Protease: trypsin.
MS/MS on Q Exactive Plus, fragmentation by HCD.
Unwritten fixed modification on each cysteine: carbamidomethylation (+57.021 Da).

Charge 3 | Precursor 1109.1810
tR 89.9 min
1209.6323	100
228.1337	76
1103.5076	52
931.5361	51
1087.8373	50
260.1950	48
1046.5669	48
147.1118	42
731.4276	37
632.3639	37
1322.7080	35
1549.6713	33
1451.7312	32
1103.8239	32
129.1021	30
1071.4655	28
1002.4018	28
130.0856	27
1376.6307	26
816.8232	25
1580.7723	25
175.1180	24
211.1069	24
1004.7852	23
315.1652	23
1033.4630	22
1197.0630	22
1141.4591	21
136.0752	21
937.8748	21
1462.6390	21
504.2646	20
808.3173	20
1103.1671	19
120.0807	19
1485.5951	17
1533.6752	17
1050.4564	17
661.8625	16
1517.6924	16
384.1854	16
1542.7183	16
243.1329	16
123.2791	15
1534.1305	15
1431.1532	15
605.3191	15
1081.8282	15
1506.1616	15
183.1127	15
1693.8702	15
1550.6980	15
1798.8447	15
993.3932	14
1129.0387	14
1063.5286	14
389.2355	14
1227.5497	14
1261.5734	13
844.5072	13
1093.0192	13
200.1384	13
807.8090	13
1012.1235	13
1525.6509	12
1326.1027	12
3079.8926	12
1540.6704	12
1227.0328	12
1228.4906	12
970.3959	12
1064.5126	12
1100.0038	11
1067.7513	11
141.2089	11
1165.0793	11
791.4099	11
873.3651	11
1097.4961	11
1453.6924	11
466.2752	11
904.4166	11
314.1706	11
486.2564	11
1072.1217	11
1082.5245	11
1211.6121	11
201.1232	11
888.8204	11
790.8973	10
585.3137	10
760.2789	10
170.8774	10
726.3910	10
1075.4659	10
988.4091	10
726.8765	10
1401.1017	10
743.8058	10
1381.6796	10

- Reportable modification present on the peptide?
  Yes, it is modified: oxidation on M15.

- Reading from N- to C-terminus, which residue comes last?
  K (lysine).

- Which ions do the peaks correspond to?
  y1 +K = 147.1118; y2 +I = 260.1950; y3 +E = 389.2355; y4 +D = 504.2646; y5 +K = 632.3639; y6 +V = 731.4276; y7 +I = 844.5072; y8 +S = 931.5361; y8 2+ = 466.2752; y9 +D = 1046.5669; y10 +Y = 1209.6323; y10 2+ = 605.3191; y11 +I = 1322.7080; y11 2+ = 661.8625; y12 +E = 1451.7312; y12 2+ = 726.3910; y13 +E = 1580.7723; y13 2+ = 790.8973; y14 +L = 1693.8702; y18 2+ = 1093.0192; y20 2+ +HA = 1197.0630; y21 2+ +E = 1261.5734; y22 2+ +E = 1326.1027; y23 2+ +T = 1376.6307; y25 2+ +GD = 1462.6390; y26 2+ +S = 1506.1616; y27 2+ +S = 1549.6713; y27 3+ = 1033.4630; b2 +IN = 228.1337; b3 +S = 315.1652; b11 = 1141.4591; b12 +S = 1228.4906; b14 +QE = 1485.5951; b15 2+ +M[Oxidation] = 816.8232; b16 2+ +L = 873.3651; b17 2+ +E = 937.8748; b18 2+ +E = 1002.4018; b27 2+ = 1533.6752; y1-H2O = 129.1021; y1-NH3 = 130.0856; y4-H2O = 486.2564; y20-CH4SO 2+ = 1165.0793; y25-H2O 2+ = 1453.6924; y27-CH4SO 2+ = 1517.6924; y27-H2O 2+ = 1540.6704; b2-NH3 = 211.1069; b4-H2O = 384.1854; b15-H2O 2+ = 807.8090; b15-NH3 2+ = 808.3173; b18-H2O 2+ = 993.3932; b19-NH3 2+ = 1050.4564; a2 = 200.1384; precursor-CH4SO 3+ = 1087.8373; precursor-H2O 3+ = 1103.1671; precursor-NH3 3+ = 1103.5076; SI-H2O internal = 183.1127; SI internal = 201.1232; LE internal = 243.1329; Y immonium = 136.0752

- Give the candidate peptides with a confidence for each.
  INSSGDTEEHASQEM[Oxidation]LEEIYDSIVKDEIK
Confidence in the match: near certain, 99%